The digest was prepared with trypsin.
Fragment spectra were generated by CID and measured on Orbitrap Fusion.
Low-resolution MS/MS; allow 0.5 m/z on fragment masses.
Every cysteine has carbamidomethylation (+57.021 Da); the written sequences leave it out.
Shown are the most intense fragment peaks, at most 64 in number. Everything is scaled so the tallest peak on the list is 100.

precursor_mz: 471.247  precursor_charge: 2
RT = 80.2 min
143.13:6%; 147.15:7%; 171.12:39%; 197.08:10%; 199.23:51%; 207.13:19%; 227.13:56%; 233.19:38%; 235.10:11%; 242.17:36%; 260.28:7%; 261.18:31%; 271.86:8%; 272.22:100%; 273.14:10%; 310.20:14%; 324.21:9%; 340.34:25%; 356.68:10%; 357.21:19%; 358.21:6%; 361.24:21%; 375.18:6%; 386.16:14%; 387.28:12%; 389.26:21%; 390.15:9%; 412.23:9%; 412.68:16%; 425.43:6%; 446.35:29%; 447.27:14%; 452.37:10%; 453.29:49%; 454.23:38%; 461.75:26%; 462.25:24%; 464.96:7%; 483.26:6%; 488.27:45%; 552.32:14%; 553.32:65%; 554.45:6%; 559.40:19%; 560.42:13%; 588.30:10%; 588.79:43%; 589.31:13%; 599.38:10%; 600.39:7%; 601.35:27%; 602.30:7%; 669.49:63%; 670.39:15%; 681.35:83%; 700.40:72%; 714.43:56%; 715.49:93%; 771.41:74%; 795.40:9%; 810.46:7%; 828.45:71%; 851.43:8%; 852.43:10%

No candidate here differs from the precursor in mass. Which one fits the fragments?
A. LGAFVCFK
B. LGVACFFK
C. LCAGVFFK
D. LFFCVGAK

LGAFVCFK, option A.

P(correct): 99%
Peak assignments: a2 (143.13); y1 (147.15); b2 (171.12); b3 (242.17); a4 (361.24); y6^2 (386.16); b4 (389.26); prec-H2O^2 (462.25); b5 (488.27); y4 (553.32); y4 iso1 (554.45); y5 (700.40); y6 (771.41); b7 (795.40); y7-H2O (810.46); y7 (828.45)